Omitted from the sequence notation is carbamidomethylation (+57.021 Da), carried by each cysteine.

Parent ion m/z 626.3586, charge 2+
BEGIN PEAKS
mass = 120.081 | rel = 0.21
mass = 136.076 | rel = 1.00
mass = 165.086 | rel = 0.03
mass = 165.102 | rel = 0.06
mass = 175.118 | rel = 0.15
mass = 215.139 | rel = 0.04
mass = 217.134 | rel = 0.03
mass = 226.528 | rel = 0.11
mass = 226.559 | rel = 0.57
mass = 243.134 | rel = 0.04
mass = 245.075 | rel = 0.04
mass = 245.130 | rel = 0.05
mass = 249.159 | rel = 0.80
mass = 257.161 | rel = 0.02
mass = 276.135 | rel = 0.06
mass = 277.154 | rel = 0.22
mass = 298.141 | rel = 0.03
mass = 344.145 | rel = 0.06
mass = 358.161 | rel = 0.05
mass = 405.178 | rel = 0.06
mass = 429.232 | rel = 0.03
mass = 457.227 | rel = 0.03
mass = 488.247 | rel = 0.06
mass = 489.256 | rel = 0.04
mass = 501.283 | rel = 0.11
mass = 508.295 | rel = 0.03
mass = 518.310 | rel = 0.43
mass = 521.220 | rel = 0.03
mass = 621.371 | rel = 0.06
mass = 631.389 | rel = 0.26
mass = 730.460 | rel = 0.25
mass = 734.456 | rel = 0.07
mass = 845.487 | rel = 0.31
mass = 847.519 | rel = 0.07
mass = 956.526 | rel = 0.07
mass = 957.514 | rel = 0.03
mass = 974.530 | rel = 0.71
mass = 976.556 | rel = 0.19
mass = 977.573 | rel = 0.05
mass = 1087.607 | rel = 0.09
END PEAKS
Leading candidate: FQELLLVSFR
Assignment confidence: 90%
Mods: none
Cleavages seen: 6 of 9
Precursor neutral mass: 1250.703 Da
Residues the ladder does not order: F1-Q2, V7-F9
Matched peaks:
y1 175.118
y4 508.295
y5 621.371
y6 734.456
b2 276.135
b3 405.178
y9-NH3 1087.607
immonium F 120.081
Further peaks fit a co-eluting peptide: YLEDVLPFVR, charge 2, m/z 625.84; its peaks: b2 277.154, y4 518.310, y5 631.389, y6 730.460, y7 845.487, y8 974.530

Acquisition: Sampled organism(s): Fomitopsis pinicola. Peptides were generated by digestion with trypsin. Instrument for these spectra: Orbitrap Exploris 480.